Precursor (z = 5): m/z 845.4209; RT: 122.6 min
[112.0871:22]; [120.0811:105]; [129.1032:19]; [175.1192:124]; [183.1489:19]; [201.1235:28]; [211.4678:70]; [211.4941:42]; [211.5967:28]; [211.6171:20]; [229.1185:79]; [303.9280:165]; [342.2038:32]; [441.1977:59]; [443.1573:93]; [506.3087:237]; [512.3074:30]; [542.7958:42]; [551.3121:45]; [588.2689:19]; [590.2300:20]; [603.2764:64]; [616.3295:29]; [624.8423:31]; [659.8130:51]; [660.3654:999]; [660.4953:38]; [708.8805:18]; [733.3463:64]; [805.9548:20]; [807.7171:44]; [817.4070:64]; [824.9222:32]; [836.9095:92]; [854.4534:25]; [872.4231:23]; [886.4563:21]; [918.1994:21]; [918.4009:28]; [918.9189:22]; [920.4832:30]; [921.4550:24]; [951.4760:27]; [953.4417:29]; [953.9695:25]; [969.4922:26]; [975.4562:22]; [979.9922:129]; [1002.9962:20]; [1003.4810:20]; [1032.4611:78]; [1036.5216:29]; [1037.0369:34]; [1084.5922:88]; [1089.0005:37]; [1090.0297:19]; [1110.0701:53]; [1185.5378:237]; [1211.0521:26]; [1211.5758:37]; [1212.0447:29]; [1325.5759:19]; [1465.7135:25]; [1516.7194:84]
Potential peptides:
  QLHHAC[+57.0215]DTLELFPIDDVFLGMC[+57.0215]LEVLGVKPTGHEGFK (prob. 90%)
PTMs: carbamidomethylation on C6 and carbamidomethylation on C22
Calculated mass: 4222.0690 Da
Backbone bonds with an ion: 10 of 36
Peak identities:
  872.4231 y8
  805.9548 y15^2
  951.4760 y17^2
  979.9922 y18^2
  1036.5216 y19^2
  1110.0701 y20^2
  603.2764 b10^2
  659.8130 b11^2
  1465.7135 b12
  733.3463 b12^2
  953.4417 b16^2
  1002.9962 b17^2
  129.1032 y1-18
  120.0811 immonium F

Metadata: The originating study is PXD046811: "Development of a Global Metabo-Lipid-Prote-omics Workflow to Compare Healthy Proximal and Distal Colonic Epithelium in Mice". In terms of species, the sample is from Mus musculus. Sample conditions: genotype: wild type; health: healthy. Proteins were cut into peptides with trypsin. Fragmentation by HCD; spectra measured on Q Exactive HF-X.